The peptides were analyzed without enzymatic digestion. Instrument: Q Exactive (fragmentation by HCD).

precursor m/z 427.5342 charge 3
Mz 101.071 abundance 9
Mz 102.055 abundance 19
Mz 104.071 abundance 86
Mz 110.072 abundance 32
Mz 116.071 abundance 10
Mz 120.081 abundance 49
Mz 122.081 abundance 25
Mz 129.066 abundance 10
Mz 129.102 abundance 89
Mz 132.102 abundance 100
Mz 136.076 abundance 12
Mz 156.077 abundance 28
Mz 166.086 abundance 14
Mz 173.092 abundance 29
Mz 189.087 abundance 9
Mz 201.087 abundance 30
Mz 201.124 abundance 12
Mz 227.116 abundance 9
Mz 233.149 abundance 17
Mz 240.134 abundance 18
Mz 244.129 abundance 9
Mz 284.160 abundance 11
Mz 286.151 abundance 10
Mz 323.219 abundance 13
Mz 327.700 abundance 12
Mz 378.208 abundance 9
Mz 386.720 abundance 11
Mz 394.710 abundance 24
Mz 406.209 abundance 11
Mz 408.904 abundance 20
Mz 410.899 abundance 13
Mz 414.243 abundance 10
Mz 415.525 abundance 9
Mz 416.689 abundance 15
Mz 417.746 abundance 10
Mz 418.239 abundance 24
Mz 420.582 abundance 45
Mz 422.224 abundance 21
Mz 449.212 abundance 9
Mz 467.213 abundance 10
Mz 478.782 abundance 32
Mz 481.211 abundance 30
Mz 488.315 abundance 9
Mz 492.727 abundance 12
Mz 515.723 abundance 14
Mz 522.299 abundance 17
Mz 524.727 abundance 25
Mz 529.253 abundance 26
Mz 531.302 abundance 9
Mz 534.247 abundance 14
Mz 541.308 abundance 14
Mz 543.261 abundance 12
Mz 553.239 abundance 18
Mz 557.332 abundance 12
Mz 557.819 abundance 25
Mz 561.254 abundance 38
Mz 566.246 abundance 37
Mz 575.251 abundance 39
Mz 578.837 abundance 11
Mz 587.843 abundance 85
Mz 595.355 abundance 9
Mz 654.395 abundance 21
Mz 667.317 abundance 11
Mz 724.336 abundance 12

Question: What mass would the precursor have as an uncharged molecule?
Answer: 1279.581 Da; that is (m/z − 1.00728) times 3.

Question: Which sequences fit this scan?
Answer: RERDQM[+15.9949]ESTL
Assignment confidence: very strong

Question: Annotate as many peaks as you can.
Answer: y1 (132.102); y2 (233.149); b2 (286.151); b6^2+ (416.689); b7^2+ (481.211); b8^2+ (524.727); b9^2+ (575.251); b8-18^2+ (515.723); b9-18^2+ (566.246); Q immonium (101.071); E immonium (102.055)

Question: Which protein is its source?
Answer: Uncharacterized protein KIAA2013 (KIAA2013, Q8IYS2), residues 385 to 394.

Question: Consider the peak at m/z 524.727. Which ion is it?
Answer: That peak, m/z 524.727, is b8^2+: the first 8 residues (RERDQMES), charge 2+.

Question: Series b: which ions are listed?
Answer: b2, b6, b7, b8 and b9.